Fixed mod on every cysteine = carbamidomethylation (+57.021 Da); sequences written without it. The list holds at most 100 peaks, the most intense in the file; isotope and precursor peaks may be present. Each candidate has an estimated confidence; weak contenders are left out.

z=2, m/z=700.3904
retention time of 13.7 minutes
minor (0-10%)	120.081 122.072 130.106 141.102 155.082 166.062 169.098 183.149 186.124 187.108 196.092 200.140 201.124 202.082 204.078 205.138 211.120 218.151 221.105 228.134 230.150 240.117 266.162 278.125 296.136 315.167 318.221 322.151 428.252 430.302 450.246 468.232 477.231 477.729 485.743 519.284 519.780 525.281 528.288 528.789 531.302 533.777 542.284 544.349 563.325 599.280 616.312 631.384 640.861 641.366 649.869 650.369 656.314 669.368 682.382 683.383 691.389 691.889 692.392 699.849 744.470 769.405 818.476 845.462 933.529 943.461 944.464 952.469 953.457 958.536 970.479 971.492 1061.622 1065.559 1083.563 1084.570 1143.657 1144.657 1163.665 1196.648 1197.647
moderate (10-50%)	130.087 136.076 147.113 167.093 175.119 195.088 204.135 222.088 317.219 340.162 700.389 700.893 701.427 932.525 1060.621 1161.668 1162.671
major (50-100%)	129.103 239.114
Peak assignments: y1 +K = 147.113; y2 +G = 204.135; y3 +L = 317.219; y4 +L = 430.302; y5 +N = 544.349; y6 +S = 631.384; y9 +GMI = 932.525; y10 +K = 1060.621; y11 +T = 1161.668; y12 2+ +H = 649.869; b2 +TH = 239.114; b3 +T = 340.162; b5 +KG = 525.281; b6 +M = 656.314; b7 +I = 769.405; b9 +SN = 970.479; b9 2+ = 485.743; b10 +L = 1083.563; b10 2+ = 542.284; b11 +L = 1196.648; y1-H2O = 129.103; y1-NH3 = 130.087; y2-H2O = 186.124; y2-NH3 = 187.108; y11-H2O = 1143.657; y12-H2O 2+ = 640.861; b2-H2O = 221.105; b3-H2O = 322.151; b4-H2O = 450.246; b9-H2O = 952.469; b9-NH3 = 953.457; b9-NH3 2+ = 477.231; b10-H2O = 1065.559; b10-NH3 2+ = 533.777; a2 = 211.120; precursor-H2O 2+ = 691.389; precursor 2+ = 700.389; int(NL-CO) = 200.140; int(IS) = 201.124; int(SN) = 202.082; int(NL) = 228.134; int(TK) = 230.150; int(ISN) = 315.167; int(ISNL) = 428.252; y1-H2O isotope = 130.106; y2 isotope = 205.138; b2 isotope = 240.117; y3 isotope = 318.221; b9-NH3 2+ isotope = 477.729; y12-H2O 2+ isotope = 641.366; y12 2+ isotope = 650.369; precursor-H2O 2+ isotope = 691.889; precursor-H2O 2+ 2nd isotope = 692.392; precursor 2+ isotope = 700.893; y9 isotope = 933.529; y10 isotope = 1061.622; b10 isotope = 1084.570; y11-H2O isotope = 1144.657; y11 isotope = 1162.671; y11 2nd isotope = 1163.665; b11 isotope = 1197.647
Possible identities:
- THTKGMISNLLGK, probability 99%
Modifications: none; Intensity explained: 73%; Backbone bonds with an ion: 12 of 12; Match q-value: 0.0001; Source protein: Plasminogen activator inhibitor 1 (SERPINE1, P05121); Position in protein: 165-177; Taxon: Homo sapiens; Measured neutral mass: 1398.766 Da; Order not shown by the fragments: none

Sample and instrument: The sample was obtained from Homo sapiens. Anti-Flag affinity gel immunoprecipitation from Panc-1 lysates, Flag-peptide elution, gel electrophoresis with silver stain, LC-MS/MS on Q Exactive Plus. Sample details: strain: Panc-1; material: pancreatic ductal adenocarcinoma cells; treatment: pull-down with bait Flag-PAI-1; extract: anti-Flag immunoprecipitate. The sample was digested using trypsin. The mass spectrometer used was Q Exactive Plus, with HCD as the fragmentation method.